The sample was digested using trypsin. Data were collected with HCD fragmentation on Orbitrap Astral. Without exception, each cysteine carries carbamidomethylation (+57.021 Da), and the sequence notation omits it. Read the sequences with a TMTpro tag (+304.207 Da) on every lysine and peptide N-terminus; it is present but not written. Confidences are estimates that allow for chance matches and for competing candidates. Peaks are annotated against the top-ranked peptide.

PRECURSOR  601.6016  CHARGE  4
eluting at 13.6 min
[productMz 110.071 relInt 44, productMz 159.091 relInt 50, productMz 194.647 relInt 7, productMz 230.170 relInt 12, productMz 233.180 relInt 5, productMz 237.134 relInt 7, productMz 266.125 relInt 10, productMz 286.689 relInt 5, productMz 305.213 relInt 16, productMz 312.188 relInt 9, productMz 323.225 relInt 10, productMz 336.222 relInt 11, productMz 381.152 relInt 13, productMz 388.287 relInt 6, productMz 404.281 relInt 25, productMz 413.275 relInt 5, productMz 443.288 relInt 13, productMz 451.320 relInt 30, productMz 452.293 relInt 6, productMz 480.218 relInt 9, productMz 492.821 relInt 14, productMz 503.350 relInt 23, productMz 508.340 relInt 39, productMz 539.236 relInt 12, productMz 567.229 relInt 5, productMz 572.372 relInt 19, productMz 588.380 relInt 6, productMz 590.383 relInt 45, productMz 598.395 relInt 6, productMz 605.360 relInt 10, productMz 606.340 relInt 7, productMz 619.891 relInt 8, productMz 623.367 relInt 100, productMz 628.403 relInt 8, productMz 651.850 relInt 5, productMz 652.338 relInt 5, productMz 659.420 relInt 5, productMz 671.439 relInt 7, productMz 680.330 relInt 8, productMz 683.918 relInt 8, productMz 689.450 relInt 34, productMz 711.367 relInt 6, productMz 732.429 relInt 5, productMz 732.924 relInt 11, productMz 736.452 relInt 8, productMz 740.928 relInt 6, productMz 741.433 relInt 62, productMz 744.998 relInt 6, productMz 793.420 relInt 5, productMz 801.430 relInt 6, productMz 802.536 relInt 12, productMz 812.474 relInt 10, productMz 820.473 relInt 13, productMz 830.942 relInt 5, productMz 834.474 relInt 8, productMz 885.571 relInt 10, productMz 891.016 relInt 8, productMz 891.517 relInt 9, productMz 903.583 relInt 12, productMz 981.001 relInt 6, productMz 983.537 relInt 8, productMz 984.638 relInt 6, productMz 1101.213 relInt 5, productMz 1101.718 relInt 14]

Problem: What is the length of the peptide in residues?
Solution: It contains 16 residues.

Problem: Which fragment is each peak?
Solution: 110.07 -> imm(H); 159.09 -> imm(W); 237.13 -> internal VH; 266.13 -> internal HQ; 305.21 -> intact tag; 312.19 -> y3(2+); 381.15 -> internal HQD; 404.28 -> b1; 413.28 -> internal VLTV; 451.32 -> y1; 480.22 -> internal VHQD; 503.35 -> b2; 508.34 -> y2; 567.23 -> internal HQDW; 572.37 -> b3-H2O; 590.38 -> b3; 605.36 -> y3-H2O; 606.34 -> y3-NH3; 619.89 -> b9(2+); 623.37 -> y3; 671.44 -> b4-H2O; 683.92 -> b10(2+); 689.45 -> b4; 732.43 -> b11-H2O(2+); 732.92 -> b11-NH3(2+); 736.45 -> y4; 741.43 -> b11(2+); 801.43 -> y11(2+); 802.54 -> b5; 834.47 -> b12(2+); 885.57 -> b6-H2O; 891.02 -> b13(2+); 891.52 -> b13(2+) 13C; 903.58 -> b6; 984.64 -> b7-H2O; 1101.72 -> b8

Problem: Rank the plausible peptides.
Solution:
  VVSVLTVVHQDWLN(+0.98)GK (99%)

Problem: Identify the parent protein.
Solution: Immunoglobulin heavy constant gamma 2 (IGHG2, P01859), residues 181 to 196.

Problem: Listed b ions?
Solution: b1, b2, b3, b4, b5, b6, b8, b9, b10, b11, b12 and b13.